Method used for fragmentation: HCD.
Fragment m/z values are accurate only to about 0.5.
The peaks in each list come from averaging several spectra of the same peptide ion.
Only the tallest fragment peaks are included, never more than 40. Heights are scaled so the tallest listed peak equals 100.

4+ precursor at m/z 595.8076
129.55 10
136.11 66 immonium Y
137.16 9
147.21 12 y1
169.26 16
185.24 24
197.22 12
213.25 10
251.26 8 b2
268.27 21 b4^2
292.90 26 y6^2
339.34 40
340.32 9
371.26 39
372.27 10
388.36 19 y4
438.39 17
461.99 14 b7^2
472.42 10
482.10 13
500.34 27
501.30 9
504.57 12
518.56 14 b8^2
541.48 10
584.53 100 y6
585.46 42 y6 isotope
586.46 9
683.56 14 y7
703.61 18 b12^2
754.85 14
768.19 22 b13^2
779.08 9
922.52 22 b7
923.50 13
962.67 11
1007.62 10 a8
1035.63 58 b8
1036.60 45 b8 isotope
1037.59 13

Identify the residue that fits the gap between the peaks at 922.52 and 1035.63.
They sit 113.11 apart, and that matches leucine or isoleucine (L/I) (residue mass 113.08).

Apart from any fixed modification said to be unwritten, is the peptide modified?
No, there is none to report.

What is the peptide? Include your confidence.
IHFHWSNIPTGDEYVPVAAVK
Match probability: 0.99

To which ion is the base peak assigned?
m/z 584.53 represents y6, namely the last 6 residues (PVAAVK), charge 1+.

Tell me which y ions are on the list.
y1, y4, y6 and y7.

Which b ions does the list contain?
b2, b4, b7, b8, b12 and b13.